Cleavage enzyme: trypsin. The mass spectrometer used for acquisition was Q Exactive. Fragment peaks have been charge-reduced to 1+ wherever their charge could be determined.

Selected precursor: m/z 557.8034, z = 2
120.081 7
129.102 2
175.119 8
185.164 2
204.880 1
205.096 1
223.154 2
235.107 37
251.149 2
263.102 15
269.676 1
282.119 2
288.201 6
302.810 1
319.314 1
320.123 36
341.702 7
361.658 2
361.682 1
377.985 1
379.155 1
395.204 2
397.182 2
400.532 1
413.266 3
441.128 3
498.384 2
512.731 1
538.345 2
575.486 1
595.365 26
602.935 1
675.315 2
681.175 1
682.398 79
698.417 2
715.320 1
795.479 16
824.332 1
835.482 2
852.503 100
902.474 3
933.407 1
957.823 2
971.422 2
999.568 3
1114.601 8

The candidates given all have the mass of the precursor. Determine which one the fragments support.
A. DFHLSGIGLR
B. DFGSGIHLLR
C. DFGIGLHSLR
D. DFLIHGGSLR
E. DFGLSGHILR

E.

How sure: very high
Peak annotations: 852.503 y8, 682.398 y6, 235.107 a2, 320.123 b3, 595.365 y5, 795.479 y7, 263.102 b2, 1114.601 p, 175.119 y1, 341.702 y6++, 120.081 Imm-F, 288.201 y2, 999.568 y9, 538.345 y4, 251.149 HI internal, 835.482 y8-NH3, 223.154 HI-CO internal, 282.119 SGH internal, 395.204 LSGH internal, 205.096 FG internal